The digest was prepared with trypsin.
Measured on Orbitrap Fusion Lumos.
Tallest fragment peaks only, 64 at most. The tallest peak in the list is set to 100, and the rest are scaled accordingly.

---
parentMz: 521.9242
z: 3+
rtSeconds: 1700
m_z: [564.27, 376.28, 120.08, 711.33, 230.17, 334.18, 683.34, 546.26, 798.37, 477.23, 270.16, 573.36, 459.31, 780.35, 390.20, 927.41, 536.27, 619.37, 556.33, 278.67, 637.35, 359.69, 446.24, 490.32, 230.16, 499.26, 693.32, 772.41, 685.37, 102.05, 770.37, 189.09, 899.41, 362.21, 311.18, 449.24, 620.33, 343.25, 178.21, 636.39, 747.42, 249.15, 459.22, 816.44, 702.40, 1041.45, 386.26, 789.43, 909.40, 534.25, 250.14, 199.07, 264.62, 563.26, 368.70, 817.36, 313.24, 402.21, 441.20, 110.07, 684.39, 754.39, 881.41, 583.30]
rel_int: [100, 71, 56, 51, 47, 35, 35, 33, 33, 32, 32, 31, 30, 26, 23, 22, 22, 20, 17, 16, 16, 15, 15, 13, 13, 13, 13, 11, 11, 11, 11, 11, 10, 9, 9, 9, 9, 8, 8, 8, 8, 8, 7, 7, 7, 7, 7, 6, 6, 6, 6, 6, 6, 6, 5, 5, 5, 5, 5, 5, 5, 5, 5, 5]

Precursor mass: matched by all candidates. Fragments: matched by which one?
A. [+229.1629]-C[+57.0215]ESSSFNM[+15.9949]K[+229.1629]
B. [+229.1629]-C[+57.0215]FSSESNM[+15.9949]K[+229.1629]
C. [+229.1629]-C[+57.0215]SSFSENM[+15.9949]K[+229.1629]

The answer is C, [+229.1629]-C[+57.0215]SSFSENM[+15.9949]K[+229.1629].

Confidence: 99%
Marked peaks: 102.05 imm(E), 120.08 imm(F), 230.17 tag ion, 362.21 a1, 376.28 y1, 390.20 b1, 449.24 a2, 459.22 b2-H2O, 459.31 y2-CH4SO, 477.23 b2, 536.27 a3, 546.26 b3-H2O, 564.27 b3, 573.36 y3-CH4SO, 620.33 y3-NH3, 637.35 y3, 683.34 a4, 693.32 b4-H2O, 702.40 y4-CH4SO, 711.33 b4, 770.37 a5, 780.35 b5-H2O, 789.43 y5-CH4SO, 798.37 b5, 899.41 a6, 909.40 b6-H2O, 927.41 b6, 1041.45 b7